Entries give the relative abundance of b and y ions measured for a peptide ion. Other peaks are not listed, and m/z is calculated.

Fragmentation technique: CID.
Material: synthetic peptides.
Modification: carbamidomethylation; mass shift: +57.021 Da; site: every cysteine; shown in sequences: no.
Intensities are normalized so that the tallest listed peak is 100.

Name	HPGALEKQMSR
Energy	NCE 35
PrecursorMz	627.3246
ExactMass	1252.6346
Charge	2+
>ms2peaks
235.119, 22 = b2+
510.269, 5 = y9++
558.795, 100 = y10++
605.304, 8 = b6+
649.345, 5 = y5+
962.509, 5 = y8+
1019.530, 43 = y9+
1116.583, 2 = y10+

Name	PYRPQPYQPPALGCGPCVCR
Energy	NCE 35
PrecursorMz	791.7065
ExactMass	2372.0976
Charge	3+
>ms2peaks
335.150, 2 = y2+
417.224, 5 = b3+
434.218, 1 = y3+
451.730, 2 = b7++
454.680, 1 = y7++
515.759, 17 = b8++
539.733, 3 = y9++
564.285, 7 = b9++
612.812, 2 = b10++
623.778, 2 = y11++
642.336, 7 = b5+
648.330, 7 = b11++
672.305, 100 = y12++
691.301, 8 = y5+
704.872, 19 = b12++
733.383, 6 = b13++
736.334, 3 = y13++
739.389, 1 = b6+
748.323, 10 = y6+
813.398, 5 = b14++
841.909, 6 = b15++
866.392, 8 = y15++
902.452, 5 = b7+
908.354, 4 = y7+
965.375, 18 = y8+
970.451, 2 = b17++
978.948, 8 = y17++
1019.985, 7 = b18++
1030.510, 49 = b8+
1056.998, 2 = y18++
1078.459, 5 = y9+
1100.000, 2 = b19++
1149.496, 1 = y10+
1246.549, 5 = y11+
1295.653, 1 = b11+
1343.602, 12 = y12+

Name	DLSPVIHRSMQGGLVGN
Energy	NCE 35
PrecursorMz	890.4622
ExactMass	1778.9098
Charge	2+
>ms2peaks
316.150, 2 = b3+
402.235, 1 = y4+
413.203, 1 = b4+
459.256, 3 = y5+
512.271, 5 = b5+
516.278, 4 = y6+
568.798, 2 = b10++
578.288, 1 = y11++
625.356, 7 = b6+
632.827, 8 = b11++
634.830, 3 = y12++
644.336, 4 = y7+
661.338, 4 = b12++
684.364, 1 = y13++
689.848, 26 = b13++
732.891, 52 = y14++
746.390, 79 = b14++
762.414, 13 = b7+
775.377, 8 = y8+
776.407, 25 = y15++
795.925, 100 = b15++
824.435, 75 = b16++
832.949, 45 = y16++
862.409, 18 = y9+
918.516, 11 = b8+
1005.548, 5 = b9+
1018.510, 16 = y10+
1136.588, 9 = b10+
1155.569, 27 = y11+
1264.647, 16 = b11+
1268.653, 12 = y12+
1321.668, 5 = b12+
1367.721, 2 = y13+
1378.690, 3 = b13+
1464.774, 4 = y14+
1491.774, 2 = b14+

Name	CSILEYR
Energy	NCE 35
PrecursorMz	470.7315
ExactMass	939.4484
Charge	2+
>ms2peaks
175.119, 8 = y1+
248.070, 23 = b2+
338.182, 75 = y2+
347.200, 3 = y5++
361.154, 44 = b3+
467.225, 1 = y3+
580.309, 100 = y4+
603.281, 11 = b5+
693.393, 61 = y5+
766.344, 2 = b6+
780.425, 7 = y6+

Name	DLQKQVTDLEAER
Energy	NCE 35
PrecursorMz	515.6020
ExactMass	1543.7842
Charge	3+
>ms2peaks
175.119, 3 = y1+
229.118, 14 = b2+
243.140, 3 = b4++
252.624, 2 = y4++
304.162, 13 = y2+
307.169, 1 = b5++
309.166, 13 = y5++
356.703, 13 = b6++
357.177, 13 = b3+
366.680, 11 = y6++
375.199, 61 = y3+
407.227, 27 = b7++
417.204, 26 = y7++
464.740, 23 = b8++
466.738, 15 = y8++
485.272, 6 = b4+
504.241, 100 = y4+
521.282, 11 = b9++
530.767, 3 = y9++
585.804, 87 = b10++
594.815, 16 = y10++
613.330, 11 = b5+
617.325, 40 = y5+
621.322, 10 = b11++
658.844, 36 = y11++
685.844, 9 = b12++
712.399, 19 = b6+
715.386, 4 = y12++
732.352, 37 = y6+
813.446, 12 = b7+
833.400, 15 = y7+
928.473, 22 = b8+
1041.557, 3 = b9+

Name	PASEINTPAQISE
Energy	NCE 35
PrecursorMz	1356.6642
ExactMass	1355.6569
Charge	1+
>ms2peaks
476.235, 2 = y4+
498.256, 5 = b5+
612.299, 9 = b6+
644.325, 54 = y6+
713.346, 26 = b7+
745.373, 19 = y7+
810.399, 2 = b8+
859.416, 12 = y8+
881.436, 9 = b9+
972.500, 7 = y9+
1009.495, 36 = b10+
1101.542, 3 = y10+
1122.579, 100 = b11+
1188.574, 6 = y11+
1209.611, 30 = b12+

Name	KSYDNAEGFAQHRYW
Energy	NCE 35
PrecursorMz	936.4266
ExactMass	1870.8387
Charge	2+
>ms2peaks
368.160, 3 = y2+
494.225, 27 = b4+
506.722, 10 = b9++
524.262, 37 = y3+
532.757, 3 = y8++
608.267, 3 = b5+
661.320, 50 = y4+
674.799, 7 = b12++
679.305, 17 = b6+
689.818, 33 = y11++
747.331, 20 = y12++
752.850, 40 = b13++
789.379, 50 = y5+
808.347, 37 = b7+
828.863, 27 = y13++
834.382, 93 = b14++
860.416, 53 = y6+
865.369, 13 = b8+
872.379, 80 = y14++
1007.485, 13 = y7+
1012.437, 13 = b9+
1064.506, 100 = y8+
1083.474, 17 = b10+
1193.549, 37 = y9+
1211.533, 27 = b11+
1264.586, 13 = y10+
1348.592, 17 = b12+
1378.629, 83 = y11+
1656.719, 7 = y13+
1743.751, 3 = y14+

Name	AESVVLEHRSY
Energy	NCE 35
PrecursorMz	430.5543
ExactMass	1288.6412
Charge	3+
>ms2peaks
182.081, 1 = y1+
201.087, 10 = b2+
402.704, 2 = y6++
452.238, 3 = y7++
501.772, 3 = y8++
545.288, 100 = y9++
554.791, 7 = b10++
609.809, 3 = y10++

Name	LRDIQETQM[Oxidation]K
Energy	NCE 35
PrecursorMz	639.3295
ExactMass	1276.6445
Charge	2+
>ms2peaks
294.148, 20 = y2+
385.219, 40 = b3+
498.303, 20 = b4+
523.254, 60 = y4+
626.362, 40 = b5+
755.405, 100 = b6+
856.452, 40 = b7+
893.440, 20 = y7+
984.511, 80 = b8+
1131.546, 40 = b9+

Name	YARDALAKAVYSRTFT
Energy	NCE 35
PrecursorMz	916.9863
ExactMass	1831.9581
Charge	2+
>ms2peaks
391.209, 16 = b3+
480.767, 3 = b9++
506.236, 56 = b4+
524.283, 3 = y4+
577.273, 9 = b5+
611.315, 9 = y5+
655.349, 3 = b12++
664.372, 6 = y12++
690.357, 16 = b6+
733.399, 59 = b13++
761.394, 28 = b7+
774.378, 22 = y6+
783.923, 19 = b14++
799.936, 12 = y14++
835.455, 28 = y15++
857.457, 100 = b15++
873.446, 25 = y7+
889.489, 53 = b8+
944.484, 28 = y8+
960.526, 12 = b9+
1059.595, 19 = b10+
1072.579, 22 = y9+
1143.616, 19 = y10+
1222.658, 9 = b11+
1256.700, 9 = y11+
1309.690, 3 = b12+
1327.737, 59 = y12+
1442.764, 22 = y13+

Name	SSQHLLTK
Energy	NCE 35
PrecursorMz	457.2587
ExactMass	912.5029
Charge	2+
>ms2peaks
147.113, 16 = y1+
175.071, 9 = b2+
248.160, 30 = y2+
303.130, 3 = b3+
306.197, 3 = y5++
361.245, 100 = y3+
370.227, 13 = y6++
413.743, 36 = y7++
440.189, 17 = b4+
474.329, 27 = y4+
553.273, 27 = b5+
611.388, 77 = y5+
666.357, 43 = b6+
739.446, 26 = y6+
767.405, 27 = b7+
826.478, 2 = y7+

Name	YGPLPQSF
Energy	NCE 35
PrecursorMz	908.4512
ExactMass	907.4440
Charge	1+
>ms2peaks
318.145, 1 = b3+
431.229, 2 = b4+
478.230, 100 = y4+
528.282, 3 = b5+
591.314, 1 = y5+
656.340, 12 = b6+
688.366, 29 = y6+
743.372, 13 = b7+
745.388, 3 = y7+